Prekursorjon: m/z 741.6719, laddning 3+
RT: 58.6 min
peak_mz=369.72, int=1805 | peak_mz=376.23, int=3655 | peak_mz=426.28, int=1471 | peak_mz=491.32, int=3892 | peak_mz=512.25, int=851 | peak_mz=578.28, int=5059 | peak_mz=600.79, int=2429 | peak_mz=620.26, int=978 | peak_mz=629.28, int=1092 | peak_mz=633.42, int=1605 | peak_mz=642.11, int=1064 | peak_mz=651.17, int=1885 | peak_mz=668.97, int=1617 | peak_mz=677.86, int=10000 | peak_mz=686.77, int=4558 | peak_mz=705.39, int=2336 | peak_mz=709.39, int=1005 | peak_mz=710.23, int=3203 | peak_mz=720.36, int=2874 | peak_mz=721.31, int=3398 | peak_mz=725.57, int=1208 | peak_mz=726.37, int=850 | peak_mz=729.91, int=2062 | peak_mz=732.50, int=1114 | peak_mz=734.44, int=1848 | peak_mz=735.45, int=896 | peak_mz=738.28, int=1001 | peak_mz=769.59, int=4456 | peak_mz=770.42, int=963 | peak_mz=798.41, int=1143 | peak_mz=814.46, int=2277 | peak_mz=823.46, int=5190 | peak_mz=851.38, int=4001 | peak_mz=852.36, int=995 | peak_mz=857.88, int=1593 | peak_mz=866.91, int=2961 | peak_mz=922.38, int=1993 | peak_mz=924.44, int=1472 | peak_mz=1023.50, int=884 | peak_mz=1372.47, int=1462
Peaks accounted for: 376.23: y1, 491.32: y2, 578.28: y3, 738.28: y4, 369.72: y4++, 851.38: y5, 426.28: y5++, 922.38: y6, 1023.50: y7, 512.25: y7++, 633.42: y10++, 600.79: b11++, 651.17: b12++, 1372.47: b13, 686.77: b13++, 823.46: b15++, 866.91: b16++, 924.44: b17++, 720.36: y4-H2O, 721.31: y4-NH3, 677.86: b13-H2O++, 734.44: b14-H2O++, 857.88: b16-H2O++, 852.36: y5 13C
Top hit: HLDAC[Carbamidomethyl]ETMGNATAIC[Carbamidomethyl]SDK[TMT6plex]
Conf.: almost certain, 99%
Modifications: carbamidomethylation on C5, carbamidomethylation on C15 and a TMT 6/10/11-plex tag on K18 | Calculated monoisotopic mass: 2221.9969 Da | Error: -1.4 ppm | Share of listed intensity explained: 72% | Bond coverage: 8 of 17 | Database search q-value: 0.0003 | Observed mass: 2221.994 Da

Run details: Sample species: Homo sapiens. Digestion was done with trypsin. MS2 spectra: CID, acquired on Orbitrap Fusion. Fragment tolerance: 0.5 m/z.